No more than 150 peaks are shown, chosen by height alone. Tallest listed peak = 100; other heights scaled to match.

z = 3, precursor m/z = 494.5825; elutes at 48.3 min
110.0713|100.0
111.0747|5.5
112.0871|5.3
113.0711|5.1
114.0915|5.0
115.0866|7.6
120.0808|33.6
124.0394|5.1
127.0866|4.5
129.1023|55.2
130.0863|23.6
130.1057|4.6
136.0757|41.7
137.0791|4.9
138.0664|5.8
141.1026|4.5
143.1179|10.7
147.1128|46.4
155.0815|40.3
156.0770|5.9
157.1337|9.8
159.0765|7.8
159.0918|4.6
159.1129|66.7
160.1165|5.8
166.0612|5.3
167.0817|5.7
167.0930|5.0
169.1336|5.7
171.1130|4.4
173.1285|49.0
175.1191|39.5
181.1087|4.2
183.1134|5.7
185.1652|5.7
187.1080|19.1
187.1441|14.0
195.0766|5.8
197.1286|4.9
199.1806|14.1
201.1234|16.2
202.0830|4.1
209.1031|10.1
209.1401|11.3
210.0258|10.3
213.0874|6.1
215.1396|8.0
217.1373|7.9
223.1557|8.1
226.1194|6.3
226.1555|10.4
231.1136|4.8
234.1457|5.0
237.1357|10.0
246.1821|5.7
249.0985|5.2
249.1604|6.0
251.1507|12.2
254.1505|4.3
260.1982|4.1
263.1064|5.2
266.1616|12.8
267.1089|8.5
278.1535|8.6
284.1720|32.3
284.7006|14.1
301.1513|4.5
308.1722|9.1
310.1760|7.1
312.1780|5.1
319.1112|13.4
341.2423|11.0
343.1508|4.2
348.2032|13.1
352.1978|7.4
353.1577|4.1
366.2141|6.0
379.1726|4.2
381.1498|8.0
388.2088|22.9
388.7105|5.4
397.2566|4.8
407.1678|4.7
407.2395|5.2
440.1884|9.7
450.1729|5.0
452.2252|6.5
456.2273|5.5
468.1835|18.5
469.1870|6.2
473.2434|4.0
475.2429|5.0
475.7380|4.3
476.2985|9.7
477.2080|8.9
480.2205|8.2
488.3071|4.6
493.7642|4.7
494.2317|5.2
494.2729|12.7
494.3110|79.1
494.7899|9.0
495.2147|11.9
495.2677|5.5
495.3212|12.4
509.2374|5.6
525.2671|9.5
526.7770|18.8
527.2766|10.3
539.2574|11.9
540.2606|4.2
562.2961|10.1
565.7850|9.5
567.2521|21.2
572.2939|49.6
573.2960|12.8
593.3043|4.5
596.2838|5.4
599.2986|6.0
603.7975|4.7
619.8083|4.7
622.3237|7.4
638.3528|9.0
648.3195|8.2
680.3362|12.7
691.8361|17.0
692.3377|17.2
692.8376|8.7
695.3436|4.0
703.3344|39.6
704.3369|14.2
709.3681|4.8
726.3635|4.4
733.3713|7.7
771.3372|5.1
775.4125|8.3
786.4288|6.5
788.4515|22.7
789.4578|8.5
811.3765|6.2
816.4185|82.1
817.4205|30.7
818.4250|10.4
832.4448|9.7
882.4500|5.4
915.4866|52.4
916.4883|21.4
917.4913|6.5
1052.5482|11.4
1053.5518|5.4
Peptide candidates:
* VSGN(+0.98)AHVIMPYHR 0.98
Elemental formula: C65H100N20O18S
Monoisotopic mass: 1480.7245 Da
Precursor mass error: +0.8 ppm
Bonds covered: 12 of 12
Protein's organism: Dehalobacter restrictus
Measured neutral mass: 1480.726 Da
Interpreted peaks:
175.1191	y1 +R
312.1780	y2 +H
475.2429	y3 +Y
572.2939	y4 +P
703.3344	y5 +M
816.4185	y6 +I
915.4866	y7 +V
1052.5482	y8 +H
526.7770	y8²⁺
562.2961	y9²⁺ +A
619.8083	y10²⁺ +N(+0.98)
648.3195	y11²⁺ +G
691.8361	y12²⁺ +S
187.1080	b2 +VS
567.2521	b6
226.1194	b3-H2O
159.1129	a2
539.2574	a6
308.1722	int. AHV
381.1498	int. GN(+0.98)AH
110.0713	imm H
112.0871	imm R-NH3
136.0757	imm Y
111.0747	imm H M+1
137.0791	imm Y M+1
160.1165	a2 M+1
527.2766	y8²⁺ M+1
540.2606	a6 M+1
573.2960	y4 M+1
692.3377	y12²⁺ M+1
692.8376	y12²⁺ M+2
704.3369	y5 M+1
817.4205	y6 M+1
818.4250	y6 M+2
916.4883	y7 M+1
917.4913	y7 M+2
1053.5518	y8 M+1

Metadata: organism=Dehalobacter restrictus. The digesting enzyme was trypsin. The instrument in this experiment was Orbitrap Exploris 480; ions were fragmented by HCD.